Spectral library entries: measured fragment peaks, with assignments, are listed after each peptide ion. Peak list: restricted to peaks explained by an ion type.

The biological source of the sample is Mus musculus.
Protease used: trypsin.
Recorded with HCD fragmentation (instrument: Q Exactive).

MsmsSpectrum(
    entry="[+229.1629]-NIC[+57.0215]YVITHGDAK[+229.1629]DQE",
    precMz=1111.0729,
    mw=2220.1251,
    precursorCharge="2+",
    peaks=[(110.0717, 3, "imm. H"), (230.1706, 95, "tag ion"), (316.2183, 24, "a1"), (344.2136, 100, "b1"), (423.1720, 4, "internal-C[+57.0215]YV"), (429.3030, 36, "a2"), (457.2973, 47, "b2"), (544.3310, 17, "internal-DAK[+229.1629]"), (589.3348, 16, "a3"), (601.3514, 3, "internal-K[+229.1629]DQ"), (617.3288, 56, "b3"), (672.3912, 3, "internal-AK[+229.1629]DQ"), (748.4050, 10, "y4"), (752.3973, 23, "a4"), (780.3940, 46, "b4"), (819.4421, 34, "y5"), (851.4669, 11, "a5"), (879.4599, 54, "b5"), (934.4705, 4, "y6"), (973.5146, 10, "b13(2+)"), (974.0157, 16, "b13(2+)+i"), (991.4894, 33, "y7"), (992.5430, 11, "b6"), (1075.5841, 4, "b7-H2O"), (1093.5928, 11, "b7"), (1102.5659, 3, "precursor-NH3(2+)"), (1103.0636, 7, "precursor-NH3(2+)+i"), (1128.5500, 12, "y8"), (1229.5981, 12, "y9"), (1342.6835, 10, "y10"), (1441.7404, 3, "y11")]
)
Confidence: 99%

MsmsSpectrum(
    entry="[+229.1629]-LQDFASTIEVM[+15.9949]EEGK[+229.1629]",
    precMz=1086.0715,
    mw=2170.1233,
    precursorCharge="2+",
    peaks=[(120.0812, 6, "imm. F"), (230.1704, 100, "tag ion"), (315.2595, 19, "a1"), (343.2545, 34, "b1"), (376.2760, 15, "y1"), (433.2977, 42, "y2"), (443.3175, 5, "a2"), (471.3135, 21, "b2"), (544.3307, 3, "y3-H2O"), (562.3404, 17, "y3"), (586.3406, 81, "b3"), (673.3741, 6, "y4-H2O"), (674.3571, 15, "y4-NH3"), (691.3833, 8, "y4"), (705.4128, 6, "a4"), (733.4085, 18, "b4"), (774.4202, 17, "y5-CH4SO"), (804.4449, 14, "b5"), (891.4783, 8, "b6"), (974.5156, 7, "b7-H2O"), (992.5255, 5, "b7"), (1002.5336, 10, "y7-CH4SO"), (1054.0696, 21, "precursor-CH4SO(2+)"), (1054.5728, 33, "precursor-CH4SO(2+)+i"), (1105.6165, 4, "b8"), (1115.6165, 4, "y8-CH4SO"), (1234.6523, 10, "b9"), (1303.6912, 6, "y10-CH4SO"), (1333.7242, 5, "b10"), (1374.7343, 5, "y11-CH4SO"), (1521.8024, 4, "y12-CH4SO"), (1522.7972, 4, "y12-CH4SO+i")]
)
Confidence: 99%

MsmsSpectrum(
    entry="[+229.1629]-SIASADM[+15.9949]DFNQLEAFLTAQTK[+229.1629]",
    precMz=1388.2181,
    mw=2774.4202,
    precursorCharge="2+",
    peaks=[(120.0812, 15, "imm. F"), (230.1707, 100, "tag ion"), (317.2032, 16, "b1"), (376.2766, 20, "y1"), (402.2915, 3, "a2"), (430.2878, 10, "b2"), (477.3264, 10, "y2"), (501.3253, 11, "b3"), (588.3571, 9, "b4"), (641.3807, 3, "b5-H2O"), (659.3935, 3, "b5"), (676.4185, 10, "y4"), (774.4188, 11, "b6"), (777.4670, 3, "y5")]
)
Confidence: 99%